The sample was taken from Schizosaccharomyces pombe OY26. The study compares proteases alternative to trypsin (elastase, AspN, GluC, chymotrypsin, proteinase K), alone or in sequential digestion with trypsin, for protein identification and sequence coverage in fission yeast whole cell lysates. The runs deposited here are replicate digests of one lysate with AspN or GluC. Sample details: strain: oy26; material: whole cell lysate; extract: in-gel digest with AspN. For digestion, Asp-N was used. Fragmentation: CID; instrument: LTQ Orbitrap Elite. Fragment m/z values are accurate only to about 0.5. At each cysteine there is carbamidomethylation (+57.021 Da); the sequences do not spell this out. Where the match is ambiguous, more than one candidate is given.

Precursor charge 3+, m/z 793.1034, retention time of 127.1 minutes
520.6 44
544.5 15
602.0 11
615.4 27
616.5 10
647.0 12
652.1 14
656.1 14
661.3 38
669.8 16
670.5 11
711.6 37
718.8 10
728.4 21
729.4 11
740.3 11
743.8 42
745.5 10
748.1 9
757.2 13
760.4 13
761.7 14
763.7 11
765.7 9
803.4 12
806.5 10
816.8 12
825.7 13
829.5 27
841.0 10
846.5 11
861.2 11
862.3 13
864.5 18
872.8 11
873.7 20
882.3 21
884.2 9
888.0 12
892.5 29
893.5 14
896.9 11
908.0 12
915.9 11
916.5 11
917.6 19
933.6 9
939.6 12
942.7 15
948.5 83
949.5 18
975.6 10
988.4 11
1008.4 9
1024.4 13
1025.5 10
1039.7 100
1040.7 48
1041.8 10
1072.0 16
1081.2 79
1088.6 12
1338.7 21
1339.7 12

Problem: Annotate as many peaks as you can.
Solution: y5 544.5 | y6 615.4 | y7 728.4 | y8 829.5 | y9 942.7 | y10 1039.7 | y10^2 520.6 | y11^2 602.0 | y14^2 743.8 | b6 745.5 | b7 892.5 | b9 1088.6 | b11 1338.7 | b11^2 669.8 | b14^2 825.7 | b16^2 917.6 | a7 864.5 | y6 M+1 616.5 | y7 M+1 729.4 | b7 M+1 893.5 | y10 M+1 1040.7 | b11 M+1 1339.7

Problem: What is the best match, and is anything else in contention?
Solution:
1. DRLWSSFPVSYPLTLANVLAK (confident, 99%)

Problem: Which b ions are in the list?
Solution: b6, b7, b9, b11, b14 and b16.